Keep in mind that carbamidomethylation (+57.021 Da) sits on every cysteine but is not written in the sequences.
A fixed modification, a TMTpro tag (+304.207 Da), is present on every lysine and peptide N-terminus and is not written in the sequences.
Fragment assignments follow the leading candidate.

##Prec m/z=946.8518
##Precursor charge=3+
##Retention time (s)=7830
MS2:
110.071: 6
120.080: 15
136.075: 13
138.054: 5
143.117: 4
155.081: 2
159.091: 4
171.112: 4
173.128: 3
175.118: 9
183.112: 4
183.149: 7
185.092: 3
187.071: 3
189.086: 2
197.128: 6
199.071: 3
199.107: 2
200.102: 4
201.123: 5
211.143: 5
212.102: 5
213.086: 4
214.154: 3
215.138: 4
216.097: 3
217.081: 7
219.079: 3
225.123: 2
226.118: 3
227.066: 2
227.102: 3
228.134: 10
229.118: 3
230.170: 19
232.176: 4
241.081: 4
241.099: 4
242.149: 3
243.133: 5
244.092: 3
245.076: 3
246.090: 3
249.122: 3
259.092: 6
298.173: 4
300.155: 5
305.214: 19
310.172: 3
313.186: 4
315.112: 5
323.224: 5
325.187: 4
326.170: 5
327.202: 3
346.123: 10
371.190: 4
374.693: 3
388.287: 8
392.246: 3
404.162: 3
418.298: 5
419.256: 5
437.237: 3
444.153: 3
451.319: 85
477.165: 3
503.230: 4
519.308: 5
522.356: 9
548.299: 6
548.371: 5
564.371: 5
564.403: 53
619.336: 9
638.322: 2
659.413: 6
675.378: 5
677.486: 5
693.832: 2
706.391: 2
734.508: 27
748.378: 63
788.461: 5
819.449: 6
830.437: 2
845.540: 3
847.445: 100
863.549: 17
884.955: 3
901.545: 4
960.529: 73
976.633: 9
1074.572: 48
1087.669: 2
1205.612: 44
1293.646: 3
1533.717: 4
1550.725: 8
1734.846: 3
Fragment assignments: b5 = 847.445, y1 = 451.319, b6 = 960.529, b4 = 748.378, y2 = 564.403, b7 = 1074.572, b8 = 1205.612, y4 = 734.508, cleaved tag = 305.214, y5 = 863.549, int. IN = 228.134, int. SEE = 346.123, y6 = 976.633, b3 = 619.336, b11 = 1550.725, int. SE = 217.081, int. EE = 259.092, a5 = 819.449, b2 = 548.299, int. EL = 243.133, y3 = 677.486, int. EV-CO = 201.123, int. AEV = 300.155, b1 = 419.256, int. QLE = 371.190, int. EE-H2O = 241.081, int. EL-CO = 215.138, int. AQ = 200.102, int. LAQ = 313.186, int. GI-CO = 143.117, int. GI = 171.112, int. QL-CO = 214.154, int. NM = 246.090, int. EV = 229.118, int. EG = 187.071, int. VIN = 327.202, b13 = 1734.846, int. MSEE = 477.165, y5-H2O = 845.540, int. SE-H2O = 199.071, int. MS = 219.079, int. QL = 242.149, int. SE-CO = 189.086, y7-NH3 = 1087.669, int. EL-H2O = 225.123
Match: NEAEVINMSEELAQLEGILK
Certainty: high
Not ruled out: none close
Mods: only the fixed ones; Calculated monoisotopic mass: 2837.5342 Da; Precursor mass error: -0.2 ppm; Intensity explained: 73%; Bond coverage: 16 of 19; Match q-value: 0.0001; Protein: FRY like transcription coactivator (Fryl, F8VQ05); Neutral mass: 2837.534 Da; Stretches of unproven order: S9-E11, L12-A13

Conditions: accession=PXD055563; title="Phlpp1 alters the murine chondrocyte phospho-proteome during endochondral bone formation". Organism of origin: Mus musculus. Conditions of this sample: material: chondrocytes; extract: total protein (unenriched); fraction: 10. Protease for the digest: trypsin. Spectra from Orbitrap Fusion Lumos.